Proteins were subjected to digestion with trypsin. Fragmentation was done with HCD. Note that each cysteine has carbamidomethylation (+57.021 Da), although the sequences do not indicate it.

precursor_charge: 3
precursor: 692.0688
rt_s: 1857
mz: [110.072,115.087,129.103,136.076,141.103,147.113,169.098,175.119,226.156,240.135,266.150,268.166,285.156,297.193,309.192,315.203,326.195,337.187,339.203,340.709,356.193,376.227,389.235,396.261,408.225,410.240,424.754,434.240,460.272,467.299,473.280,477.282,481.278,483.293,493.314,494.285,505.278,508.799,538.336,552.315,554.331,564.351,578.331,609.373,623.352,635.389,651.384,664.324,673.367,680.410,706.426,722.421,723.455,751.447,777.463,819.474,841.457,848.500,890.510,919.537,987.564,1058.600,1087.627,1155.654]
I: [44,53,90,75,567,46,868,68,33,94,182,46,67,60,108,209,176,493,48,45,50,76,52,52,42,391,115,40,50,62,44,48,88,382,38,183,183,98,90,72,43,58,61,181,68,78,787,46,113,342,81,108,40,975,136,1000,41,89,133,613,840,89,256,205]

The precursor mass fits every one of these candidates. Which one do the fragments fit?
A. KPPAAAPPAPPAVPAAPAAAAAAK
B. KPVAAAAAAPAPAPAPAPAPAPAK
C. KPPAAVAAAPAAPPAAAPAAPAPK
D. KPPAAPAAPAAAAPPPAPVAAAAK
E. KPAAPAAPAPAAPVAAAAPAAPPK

Candidate B.

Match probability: 99%
Fragment assignments:
- y1-H2O, 129.10
- AP-CO internal, 141.10
- y1, 147.11
- AP internal, 169.10
- b2, 226.16
- AAP internal, 240.14
- PAP internal, 266.15
- PVA internal, 268.17
- AAAA internal, 285.16
- y3-H2O, 297.19
- y3, 315.20
- y7²⁺, 326.20
- APAP internal, 337.19
- PVAA internal, 339.20
- b8²⁺, 340.71
- b9²⁺, 376.23
- b4, 396.26
- y9²⁺, 410.24
- b10²⁺, 424.75
- PAPAP internal, 434.24
- b11²⁺, 460.27
- b5, 467.30
- PVAAAA internal, 481.28
- y5, 483.29
- y11²⁺, 494.29
- PAPAPA internal, 505.28
- b12²⁺, 508.80
- b6, 538.34
- y6, 554.33
- y13²⁺, 578.33
- b7, 609.37
- y7, 651.38
- b8, 680.41
- y8, 722.42
- a9, 723.46
- b9, 751.45
- y9, 819.47
- b10, 848.50
- y10, 890.51
- b11, 919.54
- y11, 987.56
- y12, 1058.60
- b13, 1087.63
- y13, 1155.65